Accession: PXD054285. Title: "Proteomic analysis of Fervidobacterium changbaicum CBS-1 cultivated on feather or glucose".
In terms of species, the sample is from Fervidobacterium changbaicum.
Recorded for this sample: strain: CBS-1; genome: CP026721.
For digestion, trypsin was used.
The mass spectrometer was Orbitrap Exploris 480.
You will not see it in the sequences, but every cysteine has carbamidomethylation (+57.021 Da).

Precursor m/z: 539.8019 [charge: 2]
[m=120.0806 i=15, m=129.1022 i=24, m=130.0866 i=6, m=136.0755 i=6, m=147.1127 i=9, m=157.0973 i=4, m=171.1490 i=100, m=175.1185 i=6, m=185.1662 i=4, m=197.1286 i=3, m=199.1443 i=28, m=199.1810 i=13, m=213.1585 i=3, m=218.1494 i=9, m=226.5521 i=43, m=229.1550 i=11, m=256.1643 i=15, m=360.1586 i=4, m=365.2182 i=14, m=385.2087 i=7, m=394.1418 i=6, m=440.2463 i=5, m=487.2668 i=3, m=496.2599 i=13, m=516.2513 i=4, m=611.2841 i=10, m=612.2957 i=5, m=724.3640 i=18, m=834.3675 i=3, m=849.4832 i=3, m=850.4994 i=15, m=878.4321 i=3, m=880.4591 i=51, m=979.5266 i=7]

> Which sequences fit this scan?
  VVGVIDMFAK: 99%

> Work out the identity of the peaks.
| m/z | ion |
|---|---|
| 120.0806 | imm F |
| 129.1022 | y(1)-H2O |
| 130.0866 | y(1)-NH3 |
| 147.1127 | y(1) |
| 157.0973 | internal-VG |
| 171.1490 | a(2) |
| 185.1662 | internal-VI-CO |
| 199.1443 | b(2) |
| 213.1585 | internal-VI |
| 218.1494 | y(2) |
| 256.1643 | b(3) |
| 360.1586 | internal-IDM |
| 365.2182 | y(3) |
| 385.2087 | internal-GVID |
| 394.1418 | internal-DMF |
| 496.2599 | y(4) |
| 611.2841 | y(5) |
| 724.3640 | y(6) |
| 880.4591 | y(8) |
| 979.5266 | y(9) |